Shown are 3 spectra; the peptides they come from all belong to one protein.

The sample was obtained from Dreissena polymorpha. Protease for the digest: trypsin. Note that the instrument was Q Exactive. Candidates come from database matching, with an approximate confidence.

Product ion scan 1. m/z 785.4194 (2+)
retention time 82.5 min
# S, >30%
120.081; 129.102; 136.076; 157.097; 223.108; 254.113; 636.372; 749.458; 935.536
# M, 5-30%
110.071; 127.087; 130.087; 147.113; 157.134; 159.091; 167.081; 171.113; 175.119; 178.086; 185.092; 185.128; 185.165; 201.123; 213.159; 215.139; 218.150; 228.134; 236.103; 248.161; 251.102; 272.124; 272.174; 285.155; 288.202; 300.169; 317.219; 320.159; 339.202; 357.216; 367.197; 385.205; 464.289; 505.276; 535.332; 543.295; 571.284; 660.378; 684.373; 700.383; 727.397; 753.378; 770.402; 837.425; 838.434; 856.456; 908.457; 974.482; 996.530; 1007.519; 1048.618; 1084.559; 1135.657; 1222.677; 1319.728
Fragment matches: 147.113: y(1) +K, 218.150: y(2) +A, 317.219: y(3) +V, 464.289: y(4) +F, 535.332: y(5) +A, 636.372: y(6) +T, 749.458: y(7) +L, 935.536: y(8) +W, 1048.618: y(9) +L, 1135.657: y(10) +S, 1222.677: y(11) +S, 1319.728: y(12) +P, 660.378: y(12)++, 251.102: b(2) +SY, 129.102: y(1)-H2O, 130.087: y(1)-NH3, 201.123: y(2)-NH3, 223.108: a(2), 320.159: a(3), 167.081: int(PS-H2O), 171.113: int(VA), 185.092: int(PS), 215.139: int(LT), 254.113: int(PSS-H2O), 272.124: int(PSS), 272.174: int(LW-CO), 300.169: int(LW), 385.205: int(PSSL), 571.284: int(PSSLW), 684.373: int(PSSLWL), 120.081: imm(F), 136.076: imm(Y), 159.091: imm(W)
Matches:
1. SYPSSLWLTAFVAK (almost certain, 99%)
Probable second peptide in the scan: GVQYLNEIKDSVVAGFQWATK (3+, m/z 785.08): 157.097: b(2), 248.161: y(2), 285.155: b(3), 505.276: y(4), 837.425: y(7), 908.457: y(8)

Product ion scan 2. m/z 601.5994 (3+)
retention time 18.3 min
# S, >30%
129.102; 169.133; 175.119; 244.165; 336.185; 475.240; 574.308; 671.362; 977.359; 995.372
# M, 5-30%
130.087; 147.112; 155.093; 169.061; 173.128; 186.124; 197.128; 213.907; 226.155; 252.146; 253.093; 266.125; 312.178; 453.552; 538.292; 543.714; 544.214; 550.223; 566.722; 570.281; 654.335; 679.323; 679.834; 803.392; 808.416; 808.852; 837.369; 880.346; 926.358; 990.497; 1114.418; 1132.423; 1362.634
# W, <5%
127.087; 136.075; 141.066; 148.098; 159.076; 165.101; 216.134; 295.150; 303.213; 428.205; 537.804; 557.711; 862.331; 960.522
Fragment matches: 175.119: y(1) +R, 312.178: y(2) +H, 475.240: y(3) +Y, 574.308: y(4) +V, 671.362: y(5) +P, 336.185: y(5)++, 808.416: y(6) +H, 679.323: y(10)++, 808.852: y(13)++ +SGD, 837.369: y(14)++ +G, 880.346: b(8), 995.372: b(9) +D, 1132.423: b(10) +H, 566.722: b(10)++, 295.150: y(2)-NH3, 654.335: y(5)-NH3, 169.061: b(2)-H2O, 862.331: b(8)-H2O, 977.359: b(9)-H2O, 1114.418: b(10)-H2O, 557.711: b(10)-H2O++, 159.076: a(2), 169.133: int(PV-CO), 197.128: int(PV), 253.093: int(DH), 550.223: int(DYRD), 136.075: imm(Y)
Matches:
1. EGSGDYRDDHPVYHR (almost certain, 99%)

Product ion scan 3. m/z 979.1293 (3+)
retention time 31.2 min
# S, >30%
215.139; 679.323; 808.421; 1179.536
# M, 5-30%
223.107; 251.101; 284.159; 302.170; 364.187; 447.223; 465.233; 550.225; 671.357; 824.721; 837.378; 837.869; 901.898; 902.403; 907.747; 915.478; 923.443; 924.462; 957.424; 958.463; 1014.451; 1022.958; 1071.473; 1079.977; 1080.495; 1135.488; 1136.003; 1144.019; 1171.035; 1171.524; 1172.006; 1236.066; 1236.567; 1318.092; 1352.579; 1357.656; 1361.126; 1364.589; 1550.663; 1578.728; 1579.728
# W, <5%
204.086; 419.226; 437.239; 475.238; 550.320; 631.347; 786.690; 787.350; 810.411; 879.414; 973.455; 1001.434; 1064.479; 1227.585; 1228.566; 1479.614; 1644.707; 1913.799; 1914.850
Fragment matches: 475.238: y(3) +YHR, 671.357: y(5) +PV, 808.421: y(6) +H, 923.443: y(7) +D, 1357.656: y(10) +YRD, 679.323: y(10)++, 837.378: y(14)++, 901.898: y(15)++ +E, 1022.958: y(17)++ +NK, 1079.977: y(18)++ +N, 1144.019: y(19)++ +Q, 1179.536: y(20)++ +A, 1236.066: y(21)++ +I, 1361.126: y(23)++ +SY, 907.747: y(23)+++, 215.139: b(2) +TL, 302.170: b(3) +S, 465.233: b(4) +Y, 1578.728: b(15), 1064.479: b(19)++, 957.424: y(16)-NH3++, 1014.451: y(17)-NH3++, 1071.473: y(18)-NH3++, 1135.488: y(19)-NH3++, 1171.035: y(20)-NH3++, 1227.585: y(21)-NH3++, 284.159: b(3)-H2O, 447.223: b(4)-H2O, 631.347: b(6)-H2O, 437.239: a(4), 973.455: precursor-NH3+++, 223.107: int(SY-CO), 251.101: int(SY), 364.187: int(LSY), 550.225: int(DYRD), 902.403: y(15)++ isotope, 1579.728: b(15) isotope
Matches:
1. TLSYIAQNNKEGSGDYRDDHPVYHR (almost certain, 99%)

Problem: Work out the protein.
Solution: Alpha-2-macroglobulin domain-containing protein (DPMN_187017, A0A9D4DPQ8).

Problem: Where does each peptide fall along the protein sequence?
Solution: SYPSSLWLTAFVAK (683-696), TLSYIAQNNKEGSGDYRDDHPVYHR (717-741), EGSGDYRDDHPVYHR (727-741).

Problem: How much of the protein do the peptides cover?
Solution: 39 of the 946 residues, or 4%.